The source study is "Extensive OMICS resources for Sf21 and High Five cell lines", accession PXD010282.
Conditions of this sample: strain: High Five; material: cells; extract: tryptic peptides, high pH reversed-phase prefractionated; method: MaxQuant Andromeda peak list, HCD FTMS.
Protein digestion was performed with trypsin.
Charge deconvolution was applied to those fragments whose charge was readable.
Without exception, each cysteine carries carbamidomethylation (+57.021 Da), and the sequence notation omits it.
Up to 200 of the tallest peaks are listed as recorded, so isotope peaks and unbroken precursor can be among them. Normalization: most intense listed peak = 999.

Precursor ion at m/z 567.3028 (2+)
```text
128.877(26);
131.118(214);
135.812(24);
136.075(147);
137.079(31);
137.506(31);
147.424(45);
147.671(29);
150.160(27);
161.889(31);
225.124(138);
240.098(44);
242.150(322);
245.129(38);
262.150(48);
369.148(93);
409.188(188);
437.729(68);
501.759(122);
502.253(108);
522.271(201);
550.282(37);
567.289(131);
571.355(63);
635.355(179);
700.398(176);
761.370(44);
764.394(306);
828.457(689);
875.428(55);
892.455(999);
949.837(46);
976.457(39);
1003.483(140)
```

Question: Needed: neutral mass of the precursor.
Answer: 1132.591 Da, i.e. (m/z − 1.00728) × 2.

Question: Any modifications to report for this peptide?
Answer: Yes, the peptide carries oxidation on M7.

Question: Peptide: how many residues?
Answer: Residues: 9.

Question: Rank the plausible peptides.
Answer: IQQELIM[+15.9949]SR [99%]

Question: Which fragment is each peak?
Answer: 892.455 -> y7, 828.457 -> y7-CH4SO, 242.150 -> b2, 764.394 -> y6, 522.271 -> y4, 409.188 -> y3, 635.355 -> y5, 700.398 -> y6-CH4SO, 1003.483 -> y8-NH3, 225.124 -> b2-NH3, 501.759 -> y8-H2O²⁺, 437.729 -> y7-H2O²⁺, 571.355 -> y5-CH4SO, 875.428 -> y7-NH3, 262.150 -> y2

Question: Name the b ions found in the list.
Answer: b2.

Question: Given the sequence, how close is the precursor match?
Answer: The error is 0.0 ppm, given a calculated m/z of 567.3028.